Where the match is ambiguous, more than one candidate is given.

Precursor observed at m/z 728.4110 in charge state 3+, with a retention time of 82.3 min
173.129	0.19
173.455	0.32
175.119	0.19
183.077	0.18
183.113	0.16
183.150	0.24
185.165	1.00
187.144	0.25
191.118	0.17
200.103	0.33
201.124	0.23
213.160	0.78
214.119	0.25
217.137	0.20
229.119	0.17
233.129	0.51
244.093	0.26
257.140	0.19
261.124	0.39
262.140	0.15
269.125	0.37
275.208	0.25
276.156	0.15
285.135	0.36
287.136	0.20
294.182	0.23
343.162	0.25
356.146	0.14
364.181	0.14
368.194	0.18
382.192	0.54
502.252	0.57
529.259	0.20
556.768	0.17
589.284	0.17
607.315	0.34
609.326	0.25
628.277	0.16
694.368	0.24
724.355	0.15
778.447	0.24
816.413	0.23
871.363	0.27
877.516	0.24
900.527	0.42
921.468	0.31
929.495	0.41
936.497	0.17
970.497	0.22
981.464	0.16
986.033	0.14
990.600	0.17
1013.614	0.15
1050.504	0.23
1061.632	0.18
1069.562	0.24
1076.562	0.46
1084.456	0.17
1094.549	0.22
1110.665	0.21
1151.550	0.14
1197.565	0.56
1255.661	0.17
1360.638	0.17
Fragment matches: 185.165: a2, 213.160: b2, 275.208: y2, 778.447: y7, 816.413: b16-NH3++, 877.516: y8, 936.497: y17++, 986.033: y18++, 990.600: y9, 1061.632: y10
Ranked matches:
* VLVNEIETSHAIVGGEFIKK (highly likely, 90%)
Calculated monoisotopic mass: 2182.1998 Da | Share of listed intensity explained: 20% | Bond coverage: 7 of 19 | Protein: Ribonuclease Y (rny, Q8RHT2) | Measured neutral mass: 2182.211 Da
Likely co-fragmented peptide: MIHFINLSPEEK (2+, m/z 729.38): 276.156: y2, 382.192: b3, 502.252: y4, 529.259: b4, 589.284: y5, 929.495: y8, 1076.562: y9

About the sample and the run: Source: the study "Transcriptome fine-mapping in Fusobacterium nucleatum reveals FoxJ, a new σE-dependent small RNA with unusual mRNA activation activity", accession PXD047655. The analysed material came from Fusobacterium nucleatum subsp. nucleatum ATCC 23726. Recorded for this sample: strain: ATCC 23726; material: cells; genome: NZ_CP028109.1. Cleaved with trypsin. Spectra were acquired by HCD fragmentation; the instrument was Orbitrap Fusion.